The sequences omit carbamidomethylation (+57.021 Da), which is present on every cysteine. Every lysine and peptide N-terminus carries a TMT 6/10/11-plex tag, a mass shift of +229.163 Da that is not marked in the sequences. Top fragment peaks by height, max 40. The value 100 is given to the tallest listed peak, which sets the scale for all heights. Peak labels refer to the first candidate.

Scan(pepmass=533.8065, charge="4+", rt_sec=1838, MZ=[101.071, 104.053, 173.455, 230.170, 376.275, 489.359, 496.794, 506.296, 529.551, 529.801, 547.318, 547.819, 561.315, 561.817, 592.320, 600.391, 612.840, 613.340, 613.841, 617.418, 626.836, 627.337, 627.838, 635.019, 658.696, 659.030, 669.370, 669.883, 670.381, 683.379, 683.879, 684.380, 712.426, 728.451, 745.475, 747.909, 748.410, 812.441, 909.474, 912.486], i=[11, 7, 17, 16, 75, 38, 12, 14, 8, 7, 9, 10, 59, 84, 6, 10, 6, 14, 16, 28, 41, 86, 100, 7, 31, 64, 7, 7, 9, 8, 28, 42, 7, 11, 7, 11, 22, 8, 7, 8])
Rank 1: none found
Observed mass: 2131.197 Da

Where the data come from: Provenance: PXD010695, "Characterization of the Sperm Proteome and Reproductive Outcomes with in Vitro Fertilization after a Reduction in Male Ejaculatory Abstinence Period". This sample is of Homo sapiens origin. Sample details: material: sperm from semen; clinical group: normal. The proteins underwent trypsin digestion. Which instrument and fragmentation? Orbitrap Fusion and HCD.